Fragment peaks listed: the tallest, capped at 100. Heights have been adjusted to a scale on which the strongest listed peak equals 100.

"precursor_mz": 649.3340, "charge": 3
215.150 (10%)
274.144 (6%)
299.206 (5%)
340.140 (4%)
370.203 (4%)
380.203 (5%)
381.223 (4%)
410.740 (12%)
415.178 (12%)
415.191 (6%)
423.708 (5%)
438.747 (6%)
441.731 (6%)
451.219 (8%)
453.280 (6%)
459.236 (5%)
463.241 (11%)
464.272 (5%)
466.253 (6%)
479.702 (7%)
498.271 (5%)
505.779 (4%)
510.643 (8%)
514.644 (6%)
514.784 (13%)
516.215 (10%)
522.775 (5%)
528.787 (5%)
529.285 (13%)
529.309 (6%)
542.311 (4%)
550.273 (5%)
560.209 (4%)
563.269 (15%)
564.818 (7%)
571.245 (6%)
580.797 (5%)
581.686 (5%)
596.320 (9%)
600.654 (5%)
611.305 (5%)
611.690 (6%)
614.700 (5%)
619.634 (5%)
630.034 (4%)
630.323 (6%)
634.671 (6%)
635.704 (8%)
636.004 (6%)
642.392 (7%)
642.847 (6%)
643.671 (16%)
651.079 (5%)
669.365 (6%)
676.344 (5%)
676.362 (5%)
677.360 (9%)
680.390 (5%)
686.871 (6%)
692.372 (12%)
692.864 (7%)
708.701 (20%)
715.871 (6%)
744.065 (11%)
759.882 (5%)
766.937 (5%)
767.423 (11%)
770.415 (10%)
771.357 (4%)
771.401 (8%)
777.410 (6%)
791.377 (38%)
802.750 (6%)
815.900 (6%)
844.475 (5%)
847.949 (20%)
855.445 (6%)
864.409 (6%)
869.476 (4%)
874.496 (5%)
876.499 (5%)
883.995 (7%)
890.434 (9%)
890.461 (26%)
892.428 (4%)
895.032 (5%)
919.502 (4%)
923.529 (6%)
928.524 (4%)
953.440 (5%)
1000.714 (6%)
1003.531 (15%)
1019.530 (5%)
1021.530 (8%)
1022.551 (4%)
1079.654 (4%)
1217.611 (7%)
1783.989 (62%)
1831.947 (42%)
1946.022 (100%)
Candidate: GH[+57.0215]YTIGKEIVDLC[+57.0215]LDR
Estimated probability: 45%
Other candidates: [+57.0215]-GHYTIGKEIVDLC[+57.0215]LDR (40%); other (15%)
The site of the modification is ambiguous.
Observed mass: 1944.980 Da
Peaks accounted for for the leading candidate: 415.178: b3; 463.241: b8-H2O++; 516.215: b4; 528.787: b9++; 563.269: y4; 611.305: b5-H2O; 643.671: precursor-NH3+++; 676.344: y5; 692.372: b12++; 791.377: y6; 847.949: y14++; 890.434: y7; 1003.531: y8

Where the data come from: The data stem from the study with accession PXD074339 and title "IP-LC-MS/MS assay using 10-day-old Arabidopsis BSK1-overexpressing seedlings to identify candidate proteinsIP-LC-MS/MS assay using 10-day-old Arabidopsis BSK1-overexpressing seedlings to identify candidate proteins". The analysed material came from Arabidopsis thaliana. Recorded for this sample: material: seedlings; time: 10 days; extract: anti-GFP immunoprecipitation. Proteolytic enzyme: trypsin. Recorded with CID fragmentation (instrument: timsTOF Pro).